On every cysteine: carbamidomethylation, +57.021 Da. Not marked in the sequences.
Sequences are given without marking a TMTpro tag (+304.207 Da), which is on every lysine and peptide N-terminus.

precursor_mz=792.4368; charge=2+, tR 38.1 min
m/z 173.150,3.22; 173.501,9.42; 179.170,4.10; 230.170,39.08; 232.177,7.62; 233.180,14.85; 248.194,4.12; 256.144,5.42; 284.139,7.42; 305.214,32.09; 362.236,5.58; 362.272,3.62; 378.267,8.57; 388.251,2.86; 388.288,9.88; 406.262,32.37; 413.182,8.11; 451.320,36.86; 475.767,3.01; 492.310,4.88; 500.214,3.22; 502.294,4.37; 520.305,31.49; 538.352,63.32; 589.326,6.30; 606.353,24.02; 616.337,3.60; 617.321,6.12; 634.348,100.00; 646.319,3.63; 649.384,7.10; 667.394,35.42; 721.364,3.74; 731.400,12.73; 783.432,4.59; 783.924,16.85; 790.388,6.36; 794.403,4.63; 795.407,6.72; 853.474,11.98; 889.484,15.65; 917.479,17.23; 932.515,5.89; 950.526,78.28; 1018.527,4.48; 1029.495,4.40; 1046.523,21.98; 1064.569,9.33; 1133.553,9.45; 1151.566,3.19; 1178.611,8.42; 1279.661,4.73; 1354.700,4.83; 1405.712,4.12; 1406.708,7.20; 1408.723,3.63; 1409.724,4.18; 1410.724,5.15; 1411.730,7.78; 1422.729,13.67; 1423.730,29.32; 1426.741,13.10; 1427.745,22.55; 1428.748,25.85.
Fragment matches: y1 +K (451.32) | y2 +S (538.35) | y3 +E (667.39) | y4 +W (853.47) | y5 +P (950.53) | y5(2+) (475.77) | y6 +N (1064.57) | y7 +N (1178.61) | b1 +T (406.26) | b2 +N (520.31) | b3 +N (634.35) | b4 +P (731.40) | b5 +W (917.48) | b6 +E (1046.52) | b7 +S (1133.55) | y3-H2O (649.38) | y5-H2O (932.52) | b2-H2O (502.29) | b3-H2O (616.34) | b3-NH3 (617.32) | b6-NH3 (1029.50) | a1 (378.27) | a2 (492.31) | a3 (606.35) | a5 (889.48) | a6 (1018.53) | precursor-H2O(2+) (783.43) | precursor-NH3(2+) (783.92) | int(PW-CO) (256.14) | int(PW) (284.14) | int(PWE) (413.18) | int(PWES) (500.21) | whole tag (305.21)
Top candidate: TNNPWESK, 99%
Formula: C58[13C]14H112N14[15N]4O21; Calculated monoisotopic mass: 1582.8601 Da; Cleavages seen: 7 of 7; Source protein: ATP synthase F(0) complex subunit 8 (Mt-atp8, P11608); Taxon: Rattus norvegicus; Precursor neutral mass: 1582.859 Da; Order not shown by the fragments: none

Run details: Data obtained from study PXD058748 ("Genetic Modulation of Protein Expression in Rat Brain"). The sample analysed here came from Rattus norvegicus. Sample conditions: material: whole brain. The sample was digested using trypsin. Acquisition details: instrument Orbitrap Fusion, fragmentation HCD.